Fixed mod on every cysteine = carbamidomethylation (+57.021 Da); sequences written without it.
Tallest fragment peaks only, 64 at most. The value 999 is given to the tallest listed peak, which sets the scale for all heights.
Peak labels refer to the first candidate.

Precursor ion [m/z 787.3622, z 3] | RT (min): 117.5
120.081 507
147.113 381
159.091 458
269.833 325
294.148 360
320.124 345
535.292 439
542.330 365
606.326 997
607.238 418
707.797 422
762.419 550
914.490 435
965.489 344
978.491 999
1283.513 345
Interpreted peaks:
978.491 → y9
606.326 → y5
762.419 → y7
120.081 → immonium F
159.091 → immonium W
535.292 → y4
914.490 → y9-CH4SO
147.113 → y1
542.330 → y5-CH4SO
294.148 → y2
1283.513 → b11
Match: WFHYGMTSSDAVDTGVALQM(+15.99)K (90%)
Formula: C104H154N26O33S2
Monoisotopic mass: 2359.0613 Da
Backbone bonds with an ion: 7 of 20
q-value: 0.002
Precursor neutral mass: 2359.065 Da
Residues the ladder does not order: W1-A11, D13-T14, G15-V16, L18-Q19

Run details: The sample: organism: microbial mat metagenome (Epsilon- and Gammaproteobacteria); material: filamentous microbial biofilm; setting: shallow-water marine gas vent, about 3 m depth; extract: total protein, Laemmli buffer and urea, in-gel trypsin digest; method: label-free nanoLC-MS/MS, C18, Q Exactive HF, data-dependent acquisition. Proteolysis was carried out with trypsin.